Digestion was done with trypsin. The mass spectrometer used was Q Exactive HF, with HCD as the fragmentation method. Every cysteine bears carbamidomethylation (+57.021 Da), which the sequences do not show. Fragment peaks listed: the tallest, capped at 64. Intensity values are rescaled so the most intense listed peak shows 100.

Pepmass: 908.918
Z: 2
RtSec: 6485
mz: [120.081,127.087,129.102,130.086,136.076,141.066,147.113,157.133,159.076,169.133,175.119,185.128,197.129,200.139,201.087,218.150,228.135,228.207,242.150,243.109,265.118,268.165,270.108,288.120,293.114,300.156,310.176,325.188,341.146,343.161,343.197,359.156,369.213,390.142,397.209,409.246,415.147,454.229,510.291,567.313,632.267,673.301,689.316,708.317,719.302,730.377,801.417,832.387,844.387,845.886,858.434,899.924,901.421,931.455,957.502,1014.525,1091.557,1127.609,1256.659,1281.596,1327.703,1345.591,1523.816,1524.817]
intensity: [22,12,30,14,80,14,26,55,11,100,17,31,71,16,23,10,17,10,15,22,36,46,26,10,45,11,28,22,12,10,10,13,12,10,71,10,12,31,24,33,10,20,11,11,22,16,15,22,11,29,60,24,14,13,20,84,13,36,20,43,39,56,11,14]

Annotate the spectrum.
1345.59 = y12, 157.13 = a2, 1281.60 = y12-CH4SO, 185.13 = b2, 454.23 = b5-H2O, 270.11 = GTE-H2O internal, 832.39 = y7, 719.30 = y6, 243.11 = y2, 325.19 = b4-H2O, 673.30 = y12 2+, 242.15 = b3, 931.46 = y8, 415.15 = PDSD internal, 343.20 = b4, 288.12 = GTE internal, 632.27 = y5, 390.14 = y3

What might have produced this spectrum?
AIGTEPDSDVLSEIM(+15.99)HS - 99%